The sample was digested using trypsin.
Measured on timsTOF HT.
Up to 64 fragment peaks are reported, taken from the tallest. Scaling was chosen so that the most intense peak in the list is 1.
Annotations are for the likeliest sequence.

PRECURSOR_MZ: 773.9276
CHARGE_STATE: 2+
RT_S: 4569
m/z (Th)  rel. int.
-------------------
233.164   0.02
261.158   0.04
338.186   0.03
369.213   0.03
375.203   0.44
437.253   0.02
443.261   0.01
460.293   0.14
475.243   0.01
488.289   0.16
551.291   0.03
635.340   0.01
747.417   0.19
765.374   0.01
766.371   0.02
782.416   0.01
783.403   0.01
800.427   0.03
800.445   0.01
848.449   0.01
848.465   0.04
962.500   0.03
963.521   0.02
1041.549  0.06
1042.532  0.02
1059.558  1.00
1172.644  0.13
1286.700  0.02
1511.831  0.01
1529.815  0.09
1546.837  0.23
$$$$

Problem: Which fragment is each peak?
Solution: 338.186 (y2 +YR), 437.253 (y3 +V), 551.291 (y4 +N), 747.417 (y6 +PV), 848.465 (y7 +T), 962.500 (y8 +N), 1059.558 (y9 +P), 1172.644 (y10 +L), 1286.700 (y11 +N), 261.158 (b2 +FL), 375.203 (b3 +N), 488.289 (b4 +L), 800.427 (b7 +PNT), 1041.549 (y9-H2O), 1042.532 (y9-NH3), 635.340 (y11-NH3 2+), 782.416 (b7-H2O), 783.403 (b7-NH3), 233.164 (a2), 460.293 (a4), 1546.837 (parent)

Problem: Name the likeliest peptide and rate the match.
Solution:
#1 FLNLPNTPVNVYR [0.99]

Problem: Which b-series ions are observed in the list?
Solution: b2, b3, b4 and b7.